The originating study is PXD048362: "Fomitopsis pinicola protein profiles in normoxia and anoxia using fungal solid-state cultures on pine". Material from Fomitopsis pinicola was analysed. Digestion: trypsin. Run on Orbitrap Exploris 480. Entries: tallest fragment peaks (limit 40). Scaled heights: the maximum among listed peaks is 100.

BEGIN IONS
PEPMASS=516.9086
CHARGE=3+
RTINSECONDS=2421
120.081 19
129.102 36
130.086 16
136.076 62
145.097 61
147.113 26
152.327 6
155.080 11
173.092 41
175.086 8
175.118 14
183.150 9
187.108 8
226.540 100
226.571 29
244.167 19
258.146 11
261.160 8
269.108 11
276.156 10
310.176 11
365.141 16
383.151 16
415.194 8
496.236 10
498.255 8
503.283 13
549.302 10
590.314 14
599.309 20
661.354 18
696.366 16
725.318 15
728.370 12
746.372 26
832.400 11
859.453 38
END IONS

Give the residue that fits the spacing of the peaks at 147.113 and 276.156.
The gap equals 129.043 and corresponds to glutamate (E), which has a residue mass of 129.043.

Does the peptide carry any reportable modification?
No.

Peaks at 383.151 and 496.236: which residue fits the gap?
Gap 113.085: leucine or isoleucine (L/I), residue mass 113.084.

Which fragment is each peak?
136.076: immonium Y, 129.102: y1-H2O, 147.113: y1, 661.354: y6, 130.086: y1-NH3, 383.151: b3, 365.141: b3-H2O, 590.314: y5, 503.283: y4, 258.146: y2-H2O, 269.108: b2, 496.236: b4, 276.156: y2

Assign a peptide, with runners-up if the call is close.
HMNLNDYASNIEK, 99%
Probably mixed in: TALFTSTYK [z=2] - 173.092: b2, 310.176: y2, 498.255: y4, 599.309: y5, 746.372: y6, 859.453: y7